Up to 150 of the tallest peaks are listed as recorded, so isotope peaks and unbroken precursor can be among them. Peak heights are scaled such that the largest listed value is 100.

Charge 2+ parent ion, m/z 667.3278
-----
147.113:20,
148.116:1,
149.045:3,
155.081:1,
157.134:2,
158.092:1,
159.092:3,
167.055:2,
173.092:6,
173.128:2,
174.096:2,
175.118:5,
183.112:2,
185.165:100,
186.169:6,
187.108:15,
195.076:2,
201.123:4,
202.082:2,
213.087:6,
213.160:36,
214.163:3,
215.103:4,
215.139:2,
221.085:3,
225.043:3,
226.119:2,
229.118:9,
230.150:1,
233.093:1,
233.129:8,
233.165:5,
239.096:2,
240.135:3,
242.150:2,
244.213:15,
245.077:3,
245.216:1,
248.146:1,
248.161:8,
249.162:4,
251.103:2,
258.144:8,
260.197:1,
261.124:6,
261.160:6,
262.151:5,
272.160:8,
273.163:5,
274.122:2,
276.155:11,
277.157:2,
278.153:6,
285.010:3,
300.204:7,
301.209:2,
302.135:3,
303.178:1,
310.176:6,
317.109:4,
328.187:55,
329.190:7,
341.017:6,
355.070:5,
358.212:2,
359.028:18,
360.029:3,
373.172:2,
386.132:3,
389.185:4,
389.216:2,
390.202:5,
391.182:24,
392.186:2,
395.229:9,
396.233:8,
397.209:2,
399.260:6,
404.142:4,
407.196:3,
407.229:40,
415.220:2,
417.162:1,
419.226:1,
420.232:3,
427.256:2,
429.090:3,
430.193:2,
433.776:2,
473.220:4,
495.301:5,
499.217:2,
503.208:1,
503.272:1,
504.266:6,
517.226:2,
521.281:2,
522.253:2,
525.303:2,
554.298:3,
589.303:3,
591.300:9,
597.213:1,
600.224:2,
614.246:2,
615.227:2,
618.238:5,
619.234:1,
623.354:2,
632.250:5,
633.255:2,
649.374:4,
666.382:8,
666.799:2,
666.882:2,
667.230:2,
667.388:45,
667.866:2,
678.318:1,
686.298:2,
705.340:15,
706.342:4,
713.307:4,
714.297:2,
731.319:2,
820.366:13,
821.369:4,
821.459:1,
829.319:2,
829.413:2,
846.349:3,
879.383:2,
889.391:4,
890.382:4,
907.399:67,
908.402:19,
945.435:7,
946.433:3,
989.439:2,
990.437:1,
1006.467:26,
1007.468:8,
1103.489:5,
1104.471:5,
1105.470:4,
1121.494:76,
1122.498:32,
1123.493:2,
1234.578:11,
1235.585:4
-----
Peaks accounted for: 147.11 y1 | 148.12 y1 isotope | 173.13 int SI-CO | 183.11 int SI-H2O | 185.17 a2 | 186.17 a2 isotope | 187.11 int VS | 201.12 int SI | 202.08 int NS | 213.16 b2 | 214.16 b2 isotope | 215.10 int DV | 229.12 int LD | 245.08 int DE | 258.14 y2-H2O | 276.16 y2 | 277.16 y2 isotope | 302.14 int DVS | 310.18 b3-H2O | 317.11 int SDN | 328.19 b3 | 329.19 b3 isotope | 373.17 y3-H2O | 391.18 y3 | 392.19 y3 isotope | 399.26 a4 | 404.14 int SDNS | 415.22 int LDVS | 417.16 int DVSD | 427.26 b4 | 430.19 int DNSI | 504.27 y4 | 591.30 y5 | 705.34 y6 | 706.34 y6 isotope | 820.37 y7 | 821.37 y7 isotope | 889.39 y8-H2O | 907.40 y8 | 908.40 y8 isotope | 989.44 y9-NH3 | 990.44 y9-NH3 isotope | 1006.47 y9 | 1007.47 y9 isotope | 1103.49 y10-H2O | 1104.47 y10-NH3 | 1105.47 y10-NH3 isotope | 1121.49 y10 | 1122.50 y10 isotope | 1123.49 y10 2nd isotope | 1234.58 y11 | 1235.59 y11 isotope
Likeliest peptide: VLDVSDNSIDEK
P(correct): 0.99
Molecular formula: C55H92N14O24
Monoisotopic mass: 1332.6409 Da
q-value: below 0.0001
Protein: Ras-GAP domain-containing protein (EHI_002150, B1N462)
Protein positions: 632-643
Neutral mass: 1332.641 Da

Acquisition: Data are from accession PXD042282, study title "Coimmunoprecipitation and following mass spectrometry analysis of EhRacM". The sample material stems from Entamoeba histolytica HM-1:IMSS. The sample: strain: HM-1:IMSS; material: trophozoites; genotype: empty vector (pEhEx-HA mock); treatment: DSP crosslinking; medium: BIS medium; extract: anti-HA co-immunoprecipitation eluate. Proteins were subjected to digestion with trypsin. Data acquired on Orbitrap Fusion Lumos.